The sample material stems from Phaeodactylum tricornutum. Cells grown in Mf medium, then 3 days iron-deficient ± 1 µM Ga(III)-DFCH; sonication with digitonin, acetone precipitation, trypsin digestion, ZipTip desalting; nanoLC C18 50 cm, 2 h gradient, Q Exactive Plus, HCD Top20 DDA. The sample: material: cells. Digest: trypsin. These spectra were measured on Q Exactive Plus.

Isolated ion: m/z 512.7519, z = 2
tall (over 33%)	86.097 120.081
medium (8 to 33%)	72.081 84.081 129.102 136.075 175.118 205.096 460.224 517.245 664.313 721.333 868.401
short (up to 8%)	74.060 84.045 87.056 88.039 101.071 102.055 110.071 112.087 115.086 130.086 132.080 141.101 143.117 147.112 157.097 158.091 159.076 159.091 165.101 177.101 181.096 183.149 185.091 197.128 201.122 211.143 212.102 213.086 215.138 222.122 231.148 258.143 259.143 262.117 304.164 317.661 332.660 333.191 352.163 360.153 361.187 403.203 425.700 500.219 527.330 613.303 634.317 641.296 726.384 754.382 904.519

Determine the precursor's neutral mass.
1023.489 Da, obtained as 2 × (m/z − 1.00728).

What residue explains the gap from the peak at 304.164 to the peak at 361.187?
Observed 57.023, residue mass 57.021, matched to glycine (G).

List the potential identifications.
{"GVFGFGGGGNR": "almost certain"}

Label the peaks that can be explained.
immonium V = 72.08, immonium N = 87.06, immonium R-NH3 = 112.09, immonium F = 120.08, a2 = 129.10, b2 = 157.10, y1-NH3 = 158.09, y1 = 175.12, int. FG-CO = 177.10, int. FG = 205.10, int. GFG = 262.12, b3 = 304.16, y7^2 = 332.66, a4 = 333.19, int. FGF = 352.16, b4 = 361.19, y4 = 403.20, y5 = 460.22, y6-NH3 = 500.22, y6 = 517.25, y7 = 664.31, y8 = 721.33, y9 = 868.40

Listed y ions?
y1, y4, y5, y6, y7, y8 and y9.

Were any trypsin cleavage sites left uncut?
The peptide contains none.

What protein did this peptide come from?
DUF547 domain-containing protein (PTTT1_LOCUS46932, A0A8J9SVM1), residues 227 to 237.

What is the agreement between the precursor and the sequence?
Taking 512.7516 as the calculated m/z, the error equals +0.6 ppm.